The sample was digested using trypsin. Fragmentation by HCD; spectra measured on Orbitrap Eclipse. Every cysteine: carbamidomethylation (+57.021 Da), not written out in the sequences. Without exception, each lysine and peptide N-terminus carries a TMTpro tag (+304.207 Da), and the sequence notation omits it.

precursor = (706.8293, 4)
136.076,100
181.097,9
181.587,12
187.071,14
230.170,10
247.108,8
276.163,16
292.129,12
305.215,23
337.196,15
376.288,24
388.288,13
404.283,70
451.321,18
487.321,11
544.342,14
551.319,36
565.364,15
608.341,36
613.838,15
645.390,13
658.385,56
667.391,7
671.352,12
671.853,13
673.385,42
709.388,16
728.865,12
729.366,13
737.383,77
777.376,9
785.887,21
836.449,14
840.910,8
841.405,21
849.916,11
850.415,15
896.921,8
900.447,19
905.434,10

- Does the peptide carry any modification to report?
  Yes (oxidation on M2 and phosphorylation on S15).

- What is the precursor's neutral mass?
  Neutral mass: 2823.288 Da; formula: (m/z − 1.00728) × 4.

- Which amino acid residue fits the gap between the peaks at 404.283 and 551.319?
  Between the peaks lies a gap of 147.036, matching methionine (M) with oxidation, for which the residue mass is 147.035.

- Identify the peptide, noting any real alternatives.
  VM(+15.99)GEYQQNDDQNRGS(+79.97)HNK (high, 99%)

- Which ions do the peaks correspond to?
  136.076 Y immonium, 187.071 int(GE), 292.129 int(YQ), 305.215 whole tag, 376.288 a1, 404.283 b1, 451.321 y1, 487.321 b2-CH4SO, 544.342 b3-CH4SO, 551.319 b2, 565.364 y2, 608.341 b3, 613.838 y8-H3PO4++, 671.352 y9-H3PO4++, 671.853 y9-H3PO4++ iso1, 673.385 b4-CH4SO, 709.388 a4, 728.865 y10-H3PO4++, 729.366 y10-H3PO4++ iso1, 737.383 b4, 785.887 y11-H3PO4++, 836.449 b5-CH4SO, 849.916 y12-H3PO4++, 850.415 y12-H3PO4++ iso1, 900.447 b5

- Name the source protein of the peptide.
  Bromodomain protein, putative (PF3D7_1475600, Q8IK82), residues 359 to 376.

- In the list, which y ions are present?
  y1 and y2.